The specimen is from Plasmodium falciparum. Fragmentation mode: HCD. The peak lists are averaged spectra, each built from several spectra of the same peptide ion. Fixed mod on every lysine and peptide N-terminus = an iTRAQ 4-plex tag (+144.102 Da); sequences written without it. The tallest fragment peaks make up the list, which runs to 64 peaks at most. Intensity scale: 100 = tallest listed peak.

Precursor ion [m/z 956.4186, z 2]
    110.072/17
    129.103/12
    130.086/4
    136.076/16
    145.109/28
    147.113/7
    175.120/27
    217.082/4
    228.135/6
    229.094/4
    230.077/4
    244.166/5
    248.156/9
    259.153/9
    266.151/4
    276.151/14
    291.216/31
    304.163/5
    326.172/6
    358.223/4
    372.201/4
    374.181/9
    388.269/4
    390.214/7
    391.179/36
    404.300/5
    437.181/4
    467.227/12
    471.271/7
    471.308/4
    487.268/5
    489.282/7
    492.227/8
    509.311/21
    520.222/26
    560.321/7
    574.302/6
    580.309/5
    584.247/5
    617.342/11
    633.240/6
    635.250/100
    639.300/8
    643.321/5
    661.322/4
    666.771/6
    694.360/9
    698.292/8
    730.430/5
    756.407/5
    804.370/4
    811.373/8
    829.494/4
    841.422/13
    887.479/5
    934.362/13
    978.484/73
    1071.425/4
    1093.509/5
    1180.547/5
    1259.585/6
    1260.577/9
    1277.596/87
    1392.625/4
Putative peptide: MDEDPSDHFNIYER [high]
Mods: only the fixed ones
Formula: C79[13C]3H118N21[15N]O29S
Monoisotopic mass: 1910.8227 Da
Intensity explained: 70%
Residues the ladder does not order: none
Ion assignments:
  175.120 y1
  304.163 y2
  467.227 y3
  580.309 y4
  694.360 y5
  841.422 y6
  978.484 y7
  1093.509 y8
  1180.547 y9
  1277.596 y10
  639.300 y10²⁺
  1392.625 y11
  276.151 b1
  391.179 b2
  520.222 b3
  635.250 b4
  934.362 b7
  1071.425 b8
  666.771 b10²⁺
  1259.585 y10-H2O
  1260.577 y10-NH3
  248.156 a1
  492.227 a3
  228.135 int. NI
  437.181 int. PSDH
  584.247 int. PSDHF
  698.292 int. PSDHFN
  110.072 Imm-H
  136.076 Imm-Y
  145.109 tag ion